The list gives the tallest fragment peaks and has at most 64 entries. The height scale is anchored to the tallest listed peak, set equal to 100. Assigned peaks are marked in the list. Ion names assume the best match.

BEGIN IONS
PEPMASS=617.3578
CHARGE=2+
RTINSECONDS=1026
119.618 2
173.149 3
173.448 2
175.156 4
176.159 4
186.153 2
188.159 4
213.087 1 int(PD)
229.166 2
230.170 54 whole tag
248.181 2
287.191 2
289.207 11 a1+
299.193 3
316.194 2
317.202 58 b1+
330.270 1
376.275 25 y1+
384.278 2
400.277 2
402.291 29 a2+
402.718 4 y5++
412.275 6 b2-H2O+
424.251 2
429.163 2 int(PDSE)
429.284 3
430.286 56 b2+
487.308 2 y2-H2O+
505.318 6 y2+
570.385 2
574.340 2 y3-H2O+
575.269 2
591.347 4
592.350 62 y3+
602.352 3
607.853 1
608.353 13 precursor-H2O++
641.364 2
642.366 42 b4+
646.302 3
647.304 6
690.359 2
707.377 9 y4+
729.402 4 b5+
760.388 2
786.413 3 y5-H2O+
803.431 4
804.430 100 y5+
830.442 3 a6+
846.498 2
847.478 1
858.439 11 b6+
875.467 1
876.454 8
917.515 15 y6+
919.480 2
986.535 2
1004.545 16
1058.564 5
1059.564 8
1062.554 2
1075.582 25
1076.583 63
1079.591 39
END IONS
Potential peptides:
  (tmt)-SLPDSEK(tmt)	99%
Calculated monoisotopic mass: 1232.7018 Da; Backbone bonds with an ion: 6 of 6; Precursor neutral mass: 1232.701 Da; Order not fixed by the main ion series: none

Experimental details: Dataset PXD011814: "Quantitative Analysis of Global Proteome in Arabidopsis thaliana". The sample analysed here came from Arabidopsis thaliana. Conditions of this sample: material: seedling. Digested with trypsin. The spectra come from Q Exactive, and fragmentation was by HCD.